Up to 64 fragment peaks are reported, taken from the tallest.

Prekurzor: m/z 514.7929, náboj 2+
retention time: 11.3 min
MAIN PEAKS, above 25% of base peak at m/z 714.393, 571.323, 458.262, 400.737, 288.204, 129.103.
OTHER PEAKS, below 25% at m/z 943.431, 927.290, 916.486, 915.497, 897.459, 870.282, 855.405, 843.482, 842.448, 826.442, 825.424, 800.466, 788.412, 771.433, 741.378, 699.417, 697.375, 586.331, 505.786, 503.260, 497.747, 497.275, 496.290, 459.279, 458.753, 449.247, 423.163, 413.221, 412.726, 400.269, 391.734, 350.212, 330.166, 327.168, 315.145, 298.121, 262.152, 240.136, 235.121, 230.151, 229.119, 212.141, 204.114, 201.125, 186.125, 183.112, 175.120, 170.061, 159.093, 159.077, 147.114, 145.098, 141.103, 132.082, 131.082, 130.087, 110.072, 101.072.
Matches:
- LDTKGPEIR: 99%
Elemental formula: C44H77N13O15
Calculated monoisotopic mass: 1027.5662 Da
Intensity explained: 48%
Backbone bonds with an ion: 6 of 8
Precursor neutral mass: 1027.571 Da
Specificity: one end was not made by the enzyme
Order taken from the database: G5-E7
Labelled peaks:
175.120  y1
186.125  KG internal
201.125  a2
212.141  TK-H2O internal
229.119  b2
230.151  TK internal
288.204  y2
330.166  b3
350.212  y6++
391.734  y7-H2O++
400.737  y7++
449.247  y8-H2O++
458.262  b4
496.290  y4-H2O
497.275  b5-H2O
505.786  p-H2O++
571.323  y5
699.417  y6
741.378  b7
800.466  y7
915.497  y8

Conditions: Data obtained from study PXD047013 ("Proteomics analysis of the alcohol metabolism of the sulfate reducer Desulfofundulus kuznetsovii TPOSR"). Sample species: Desulfofundulus sp. TPOSR. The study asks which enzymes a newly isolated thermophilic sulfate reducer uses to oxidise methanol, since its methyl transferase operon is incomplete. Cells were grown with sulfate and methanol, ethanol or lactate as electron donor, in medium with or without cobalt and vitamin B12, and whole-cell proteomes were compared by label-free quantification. Sample conditions: strain: TPOSR (DSM 110707); genome: GCF_011393055.1; material: cells; treatment: methanol (20 mM) as electron donor; time: mid-exponential phase. Protein cleavage by trypsin. Note that the data were acquired on Orbitrap Exploris 480 with HCD fragmentation.